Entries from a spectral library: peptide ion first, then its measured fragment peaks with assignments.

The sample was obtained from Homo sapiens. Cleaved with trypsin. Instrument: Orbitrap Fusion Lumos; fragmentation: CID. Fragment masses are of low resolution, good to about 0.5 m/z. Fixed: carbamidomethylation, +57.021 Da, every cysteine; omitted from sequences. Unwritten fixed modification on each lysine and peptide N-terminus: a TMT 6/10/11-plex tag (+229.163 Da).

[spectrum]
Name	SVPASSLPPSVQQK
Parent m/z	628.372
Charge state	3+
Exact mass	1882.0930
mz;Int.;label
361.70;5.1;
363.24;2.2;
370.67;3.4;
376.32;9.8;y1
427.28;11.4;b7-H2O++
436.35;4.0;b7++
460.22;2.0;
484.94;2.4;b8++
489.49;1.9;
498.12;3.5;
504.44;4.1;y2
506.92;100.0;y7++
563.38;2.3;y8++
584.44;1.8;b4
595.38;2.8;
596.43;13.6;
607.17;5.2;y9++
610.41;4.8;
611.78;5.7;
612.82;2.0;
615.44;2.1;y3-NH3
616.65;9.1;
617.43;5.0;
619.40;13.6;
688.88;2.2;
690.46;2.2;b12++
740.47;6.5;b6-H2O
745.42;2.2;b13-H2O++
754.51;3.3;b13++
758.43;5.9;b6
782.52;2.0;
818.49;2.7;y5
870.72;1.8;
871.56;48.8;b7
872.56;6.0;b7 13C
915.55;4.0;y6
1012.66;16.3;y7
1013.67;2.9;y7 13C
1097.62;1.9;
1098.60;1.8;
Reliability: 99%

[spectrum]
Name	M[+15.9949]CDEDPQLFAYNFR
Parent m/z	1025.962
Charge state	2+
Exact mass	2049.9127
mz;Int.;label
588.28;3.4;
599.24;1.1;
652.27;3.7;b3
670.29;1.6;
717.23;1.0;
781.43;1.7;
782.75;1.2;
784.44;1.6;
800.83;2.1;
814.48;1.3;
831.42;1.2;
832.39;14.1;
896.36;23.2;b5
897.46;1.3;b5 13C
919.01;2.0;
935.02;1.3;
948.41;1.5;
951.47;1.9;
962.08;1.0;
978.06;1.5;
985.38;2.7;
986.41;1.1;
994.03;100.0;
995.68;3.6;
998.96;1.3;
1002.08;1.1;
1008.74;5.1;
1017.18;1.3;
1121.53;1.1;b7
1155.71;46.8;y9
1156.69;3.0;y9 13C
1267.53;1.4;
1270.67;2.5;y10
1381.67;2.5;
1399.79;4.8;y11
1674.63;1.2;
Reliability: 99%

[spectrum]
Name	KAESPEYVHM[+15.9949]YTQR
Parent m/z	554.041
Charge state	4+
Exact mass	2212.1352
mz;Int.;label
394.22;4.4;
394.83;2.4;
402.99;2.4;
426.46;5.1;y6++
438.07;2.0;
482.22;1.2;
491.72;1.7;
500.92;10.5;b9+++
525.59;1.9;
528.60;2.8;
530.02;1.9;
533.91;3.3;
537.13;3.4;
538.38;100.0;
543.40;1.3;
564.93;1.1;
567.33;3.8;y4
568.34;1.6;y4 13C
618.67;1.4;
632.33;9.0;b7++
632.97;10.9;
650.38;3.7;
651.35;2.0;
665.00;1.2;
680.71;1.4;
681.88;9.0;b8++
682.52;14.4;
686.43;2.4;
687.29;1.0;
714.38;4.3;y5
715.37;2.1;y5 13C
750.71;1.0;
787.41;1.5;
788.47;1.0;
851.45;2.0;y6
852.42;1.1;y6 13C
Reliability: 99%

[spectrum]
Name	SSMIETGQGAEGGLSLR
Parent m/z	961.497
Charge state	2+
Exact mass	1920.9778
mz;Int.;label
404.25;12.8;b2
507.29;27.4;a3
535.30;41.2;b3
602.44;59.8;y6
648.35;47.2;b4
731.54;13.4;y7
777.46;63.6;b5
834.35;13.4;
859.47;29.1;y9
872.41;12.5;
878.58;28.1;b6
895.16;16.8;
930.83;19.7;
935.52;17.4;b7
939.72;19.5;
943.62;29.2;
946.51;16.9;
952.59;68.1;p-H2O++
953.24;11.6;
987.52;14.7;y10
1044.67;41.4;y11
1063.64;30.4;b8
1120.60;12.2;b9
1145.69;100.0;y12
1191.64;17.3;b10
1256.68;13.3;y13-H2O
1274.67;51.9;y13
1320.62;60.6;b11
1387.75;52.9;y14
1434.64;11.3;b13
1518.76;17.0;y15
1519.62;15.3;y15 13C
1547.77;13.6;b14
1605.79;25.7;y16
1634.79;13.1;b15
1692.84;11.5;
1763.85;17.2;
1764.86;30.3;
1766.88;14.5;
1767.86;17.4;
Reliability: 99%

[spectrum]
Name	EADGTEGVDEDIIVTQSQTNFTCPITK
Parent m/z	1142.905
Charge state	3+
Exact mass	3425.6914
mz;Int.;label
376.36;12.1;y1
477.38;20.8;y2
687.55;78.7;y4
688.50;21.6;y4 13C
731.02;16.2;b12++
787.71;14.6;b13++
837.17;17.3;b14++
847.54;56.7;y5
848.54;23.0;y5 13C
878.29;13.7;y13++
948.63;45.8;y6
949.56;17.3;y6 13C
988.54;22.4;b8
989.51;12.0;b8 13C
995.29;15.6;b17++
1095.73;19.5;y7
1109.92;48.4;b19++
1209.72;24.9;y8
1210.71;16.0;y8 13C
1231.46;15.0;
1232.53;11.8;
1240.52;100.0;b21++
1281.96;12.9;b22-H2O++
1291.23;13.7;
1310.79;21.6;y9
1311.74;15.7;y9 13C
1347.66;15.4;b11
1362.14;31.1;
1371.02;17.2;b23++
1460.70;35.8;b12
1461.70;21.3;b12 13C
1476.05;13.6;b25++
1525.87;13.9;y11
1526.76;19.6;
1573.78;43.6;b13
1574.77;31.6;b13 13C
1672.81;62.1;b14
1673.87;59.3;b14 13C
1773.84;13.2;b15
1902.93;16.1;
Reliability: 99%

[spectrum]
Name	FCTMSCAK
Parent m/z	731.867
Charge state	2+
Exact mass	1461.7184
mz;Int.;label
230.21;30.9;
349.19;12.0;a1
376.34;38.4;y1
377.27;33.4;
447.33;18.0;y2
509.32;14.5;a2
537.29;31.1;b2
607.40;27.6;y3
610.28;14.5;a3
638.40;24.7;b3
653.56;17.5;
654.68;11.0;
678.45;13.4;
686.43;29.1;
694.37;64.9;y4
699.99;68.1;
709.10;12.2;
709.96;46.1;
713.83;14.6;
720.05;10.4;
722.91;73.1;p-H2O++
723.55;17.0;
740.41;12.7;
741.42;17.0;a4
769.44;34.0;b4
825.48;39.1;y5
831.55;15.0;
856.49;21.7;b5
866.60;9.7;
926.53;52.8;y6
1016.54;19.7;b6
1086.53;77.6;y7
1087.50;37.1;
1105.49;16.0;
1233.61;54.2;
1304.69;82.4;
1305.65;100.0;
1306.65;34.6;
1307.66;68.3;
1308.65;70.6;
Reliability: 99%